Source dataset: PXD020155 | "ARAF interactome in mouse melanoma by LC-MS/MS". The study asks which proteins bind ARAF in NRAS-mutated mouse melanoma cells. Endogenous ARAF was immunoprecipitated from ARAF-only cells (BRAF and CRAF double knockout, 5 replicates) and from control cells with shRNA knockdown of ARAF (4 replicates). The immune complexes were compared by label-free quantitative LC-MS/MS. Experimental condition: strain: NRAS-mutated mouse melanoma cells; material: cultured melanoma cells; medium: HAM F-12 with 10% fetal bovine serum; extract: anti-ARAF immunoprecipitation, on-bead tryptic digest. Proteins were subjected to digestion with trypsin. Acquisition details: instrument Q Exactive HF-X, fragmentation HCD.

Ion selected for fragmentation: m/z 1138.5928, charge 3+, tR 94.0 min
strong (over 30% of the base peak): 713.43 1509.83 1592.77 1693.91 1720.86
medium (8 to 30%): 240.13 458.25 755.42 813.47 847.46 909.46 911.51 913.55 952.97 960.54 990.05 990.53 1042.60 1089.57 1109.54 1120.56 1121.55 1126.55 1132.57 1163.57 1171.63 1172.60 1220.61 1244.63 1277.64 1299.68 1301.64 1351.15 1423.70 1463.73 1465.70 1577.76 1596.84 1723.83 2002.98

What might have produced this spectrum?
- RELLMGIFEMGWEKPSPIQEESIPIALSGR, probability 0.99

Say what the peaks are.
713.43: y7, 913.55: y9 +SI, 1042.60: y10 +E, 1171.63: y11 +E, 1299.68: y12 +Q, 1509.83: y14 +PI, 755.42: y14^2, 1596.84: y15 +S, 1693.91: y16 +P, 847.46: y16^2, 911.51: y17^2 +K, 813.47: b7, 960.54: b8 +F, 1089.57: b9 +E, 1220.61: b10 +M, 1277.64: b11 +G, 1463.73: b12 +W, 1592.77: b13 +E, 1720.86: b14 +K, 909.46: b15^2 +P, 952.97: b16^2 +S, 1351.15: b23^2, 1132.57: precursor-H2O^3

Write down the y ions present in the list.
y7, y9, y10, y11, y12, y14, y15, y16 and y17.